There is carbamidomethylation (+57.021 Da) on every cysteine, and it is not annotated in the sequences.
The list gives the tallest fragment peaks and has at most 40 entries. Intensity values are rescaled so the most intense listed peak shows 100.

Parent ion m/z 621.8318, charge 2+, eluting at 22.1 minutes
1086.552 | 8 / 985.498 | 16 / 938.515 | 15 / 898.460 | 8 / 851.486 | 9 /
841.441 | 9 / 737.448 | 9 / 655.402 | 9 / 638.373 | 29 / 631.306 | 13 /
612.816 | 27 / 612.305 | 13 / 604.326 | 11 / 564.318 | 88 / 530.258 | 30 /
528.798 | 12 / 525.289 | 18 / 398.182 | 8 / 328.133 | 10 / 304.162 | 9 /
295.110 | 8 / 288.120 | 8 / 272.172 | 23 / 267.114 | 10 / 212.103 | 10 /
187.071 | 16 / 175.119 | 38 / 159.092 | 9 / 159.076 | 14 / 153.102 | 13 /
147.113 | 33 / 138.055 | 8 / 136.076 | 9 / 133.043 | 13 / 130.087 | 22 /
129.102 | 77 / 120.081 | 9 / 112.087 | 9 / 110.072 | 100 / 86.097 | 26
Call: DATSNVLNRPR (confidence 0.99)
Molecular formula: C50H87N19O18; Theoretical neutral mass: 1241.6476 Da; Bond coverage: 6 of 10; Measured neutral mass: 1241.649 Da
Ions assigned: y1 (175.119), y2 (272.172), y5 (655.402), y9++ (528.798), y10++ (564.318), b2 (187.071), b3 (288.120), y4-NH3 (525.289), y5-NH3 (638.373), y6-NH3 (737.448), y7-NH3 (851.486), y8-NH3 (938.515), a2 (159.076), L/I immonium (86.097), R-NH3 immonium (112.087)
Probably co-isolated: QQSGPLTPEER, charge 2, m/z 621.31; its peaks: y2 (304.162), y4 (530.258), y5 (631.306), y7 (841.441), y8 (898.460), y9 (985.498)

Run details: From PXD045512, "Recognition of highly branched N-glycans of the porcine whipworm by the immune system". Sample origin: Trichuris suis. The proteins underwent trypsin digestion. The measurements were made on Q Exactive.